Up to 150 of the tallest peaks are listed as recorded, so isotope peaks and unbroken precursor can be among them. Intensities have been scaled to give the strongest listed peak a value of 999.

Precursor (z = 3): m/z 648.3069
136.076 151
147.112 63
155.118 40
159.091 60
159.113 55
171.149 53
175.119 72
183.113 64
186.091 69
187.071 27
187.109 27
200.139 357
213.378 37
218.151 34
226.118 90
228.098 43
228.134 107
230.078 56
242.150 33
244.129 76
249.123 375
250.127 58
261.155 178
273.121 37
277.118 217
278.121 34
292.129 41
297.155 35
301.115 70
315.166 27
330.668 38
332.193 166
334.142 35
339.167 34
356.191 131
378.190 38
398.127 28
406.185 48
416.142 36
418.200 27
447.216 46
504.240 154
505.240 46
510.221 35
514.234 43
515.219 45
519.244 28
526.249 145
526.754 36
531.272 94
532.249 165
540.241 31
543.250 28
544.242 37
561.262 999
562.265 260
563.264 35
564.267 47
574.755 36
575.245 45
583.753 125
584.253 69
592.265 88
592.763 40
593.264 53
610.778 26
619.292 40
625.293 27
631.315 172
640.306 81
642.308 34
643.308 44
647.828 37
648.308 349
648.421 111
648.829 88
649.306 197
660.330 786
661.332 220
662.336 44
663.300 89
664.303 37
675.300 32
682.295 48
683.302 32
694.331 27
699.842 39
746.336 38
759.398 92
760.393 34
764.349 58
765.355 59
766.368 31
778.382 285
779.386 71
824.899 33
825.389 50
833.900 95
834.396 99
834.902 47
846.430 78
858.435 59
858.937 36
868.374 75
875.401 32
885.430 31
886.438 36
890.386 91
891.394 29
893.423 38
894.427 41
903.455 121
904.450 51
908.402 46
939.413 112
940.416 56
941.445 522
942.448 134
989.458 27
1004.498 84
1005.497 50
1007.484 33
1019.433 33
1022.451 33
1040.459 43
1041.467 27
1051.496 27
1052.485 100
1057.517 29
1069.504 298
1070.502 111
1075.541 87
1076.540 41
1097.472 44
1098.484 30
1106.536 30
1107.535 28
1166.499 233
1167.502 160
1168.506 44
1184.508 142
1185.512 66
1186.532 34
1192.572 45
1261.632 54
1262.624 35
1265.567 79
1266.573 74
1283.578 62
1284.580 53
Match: FEGPNHWATGSVVGGDANK
Probability: 0.99
PTMs: none
Formula: C85H123N25O28
Explained intensity: 57%
Cleavages seen: 16 of 18
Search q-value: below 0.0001
Observed mass: 1941.899 Da
Peaks accounted for:
m/z 147.112: y1
m/z 159.091: imm W
m/z 159.113: internal-SV-CO
m/z 187.071: internal-EG
m/z 187.109: internal-SV
m/z 230.078: internal-GGD
m/z 244.129: y2-NH3
m/z 249.123: a2
m/z 250.127: a2 isotope
m/z 261.155: y2
m/z 277.118: b2
m/z 278.121: b2 isotope
m/z 301.115: internal-DAN
m/z 315.166: y3-NH3
m/z 330.668: y7++
m/z 332.193: y3
m/z 334.142: b3
m/z 406.185: internal-GPNH
m/z 447.216: y4
m/z 504.240: y5
m/z 505.240: y5 isotope
m/z 540.241: b10-H2O++
m/z 543.250: y6-H2O
m/z 544.242: y6-NH3
m/z 561.262: y6
m/z 562.265: y6 isotope
m/z 563.264: y6 2nd isotope
m/z 583.753: b11-H2O++
m/z 584.253: b11-H2O++ isotope
m/z 631.315: y13++
m/z 642.308: p-H2O+++
m/z 643.308: y7-NH3
m/z 648.308: p+++
m/z 660.330: y7
m/z 661.332: y7 isotope
m/z 662.336: y7 2nd isotope
m/z 682.295: b6
m/z 683.302: b6 isotope
m/z 699.842: y14++
m/z 759.398: y8
m/z 824.899: y17-H2O++
m/z 825.389: y17-NH3++
m/z 833.900: y17++
m/z 834.396: y17++ isotope
m/z 834.902: y17++ 2nd isotope
m/z 846.430: y9
m/z 868.374: b7
m/z 890.386: b18-NH3++
m/z 903.455: y10
m/z 939.413: b8
m/z 940.416: b8 isotope
m/z 1004.498: y11
m/z 1005.497: y11 isotope
m/z 1022.451: b9-H2O
m/z 1040.459: b9
m/z 1041.467: b9 isotope
m/z 1057.517: y12-H2O
m/z 1075.541: y12
m/z 1076.540: y12 isotope
m/z 1097.472: b10
m/z 1098.484: b10 isotope
m/z 1166.499: b11-H2O
m/z 1167.502: b11-H2O isotope
m/z 1168.506: b11-H2O 2nd isotope
m/z 1184.508: b11
m/z 1185.512: b11 isotope
m/z 1265.567: b12-H2O
m/z 1266.573: b12-H2O isotope
m/z 1283.578: b12
m/z 1284.580: b12 isotope
Likely interfering peptide: NLQYFVNNER (2+), giving y1 175.119, b2 228.134, b3 356.191, y4 532.249, y6 778.382, y7 941.445, y8 1069.504

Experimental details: The sample was obtained from Maribacter sp. MAR_2009_72. Cells pelleted, bead-beating lysis, short SDS-PAGE run, in-gel trypsin digestion, C18 desalting; EASY-nLC 1200 with self-packed C18 column, 85 min gradient, Q Exactive HF data-dependent top 15 acquisition, label-free quantification. Sample details: strain: MAR_2009_72 (DSM 29384); material: cells; medium: HaHa_100V with 0.3 g/L casamino acids; treatment: galactose; dose: 2 g/L; time: harvest at OD600 0.25. The proteins had been digested by trypsin. Mass spectrometer Q Exactive HF, fragmentation HCD.